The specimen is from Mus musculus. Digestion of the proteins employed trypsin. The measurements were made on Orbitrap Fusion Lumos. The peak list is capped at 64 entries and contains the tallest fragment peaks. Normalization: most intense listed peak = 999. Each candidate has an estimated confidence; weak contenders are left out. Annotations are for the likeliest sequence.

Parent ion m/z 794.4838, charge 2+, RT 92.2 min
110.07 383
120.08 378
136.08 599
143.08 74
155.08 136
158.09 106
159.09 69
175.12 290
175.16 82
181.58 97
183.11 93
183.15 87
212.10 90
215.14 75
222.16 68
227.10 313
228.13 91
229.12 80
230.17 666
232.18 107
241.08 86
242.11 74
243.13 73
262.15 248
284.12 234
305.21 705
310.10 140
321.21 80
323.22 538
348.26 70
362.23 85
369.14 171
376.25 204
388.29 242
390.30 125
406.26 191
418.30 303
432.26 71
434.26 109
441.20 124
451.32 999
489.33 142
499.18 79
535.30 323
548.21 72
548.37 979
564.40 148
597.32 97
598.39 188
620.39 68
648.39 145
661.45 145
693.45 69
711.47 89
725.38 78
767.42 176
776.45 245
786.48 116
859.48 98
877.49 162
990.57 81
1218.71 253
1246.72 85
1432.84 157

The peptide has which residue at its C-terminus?
K = lysine.

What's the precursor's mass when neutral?
It comes to 1586.953 Da, via (m/z − 1.00728) × 2.

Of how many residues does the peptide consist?
Peptide length = 8 residues.

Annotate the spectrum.
451.32 -> y1, 598.39 -> y2, 711.47 -> y3, 406.26 -> b1, 535.30 -> b2, 648.39 -> b3, 776.45 -> b4, 877.49 -> b5, 990.57 -> b6, 859.48 -> b5-H2O, 620.39 -> a3, 120.08 -> immonium F, 305.21 -> intact tag

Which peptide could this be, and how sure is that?
* (tmtpro)-TEIQTIFK(tmtpro) (0.99)

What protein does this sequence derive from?
ADP-ribosylation factor GTPase-activating protein 2 (Arfgap2, Q99K28), residues 8 to 15.

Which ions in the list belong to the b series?
b1, b2, b3, b4, b5 and b6.

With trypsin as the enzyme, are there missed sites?
Count: 0.

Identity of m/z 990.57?
mz=990.57; ion=b6; description=the first 6 residues (TEIQTI), charge 1+